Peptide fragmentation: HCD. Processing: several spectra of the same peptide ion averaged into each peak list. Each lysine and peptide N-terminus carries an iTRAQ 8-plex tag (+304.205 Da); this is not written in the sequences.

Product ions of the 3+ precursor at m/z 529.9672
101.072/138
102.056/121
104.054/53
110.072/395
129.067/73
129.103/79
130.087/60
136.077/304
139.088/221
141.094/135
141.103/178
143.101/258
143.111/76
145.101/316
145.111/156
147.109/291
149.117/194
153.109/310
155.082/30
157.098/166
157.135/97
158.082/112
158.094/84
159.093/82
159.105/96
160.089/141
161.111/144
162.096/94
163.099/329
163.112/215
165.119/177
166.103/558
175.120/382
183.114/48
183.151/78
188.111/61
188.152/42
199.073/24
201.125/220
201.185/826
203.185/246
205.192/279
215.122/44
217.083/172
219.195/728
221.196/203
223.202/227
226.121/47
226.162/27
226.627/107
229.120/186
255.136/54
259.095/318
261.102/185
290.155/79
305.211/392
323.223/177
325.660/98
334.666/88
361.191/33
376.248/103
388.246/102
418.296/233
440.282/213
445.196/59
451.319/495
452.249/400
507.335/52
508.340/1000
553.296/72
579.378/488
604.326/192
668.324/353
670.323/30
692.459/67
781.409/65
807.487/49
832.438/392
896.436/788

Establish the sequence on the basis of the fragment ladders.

A neutral mass of 1586.880 Da follows from the precursor at m/z 529.9672 with charge 3+.

y ladder from the C-terminus, baseline water + proton = 19.018:
y1 451.319: +432.301 = K(+304.21)
y2 508.340: +57.021 = G
y3 579.378: +71.038 = A
y4 692.459: +113.081 = L/I
y5 807.487: +115.028 = D
From the last y ion up to MH+: 780.40 = residues left unassigned

b-ion series, N-terminus onward, starting at 1.007 (a proton):
b1 452.249: +451.242 = M(+15.99) with the terminal +304.21
b2 553.296: +101.047 = T
b3 668.324: +115.028 = D
b4 781.409: +113.085 = L/I
b5 896.436: +115.027 = D

Calculated mass 1586.880 Da; matched peptide M[Oxidation]TDLDLAGK. The mass differences alone cannot distinguish L from I.

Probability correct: 99%
Annotation:
m/z 508.340: y2
m/z 896.436: b5
m/z 451.319: y1
m/z 579.378: y3
m/z 452.249: b1
m/z 305.211: tag ion
m/z 832.438: b5-CH4SO
m/z 668.324: b3
m/z 604.326: b3-CH4SO
m/z 553.296: b2
m/z 692.459: y4
m/z 781.409: b4
m/z 445.196: int TDLD
m/z 104.054: imm M
m/z 807.487: y5
m/z 226.162: y1 2+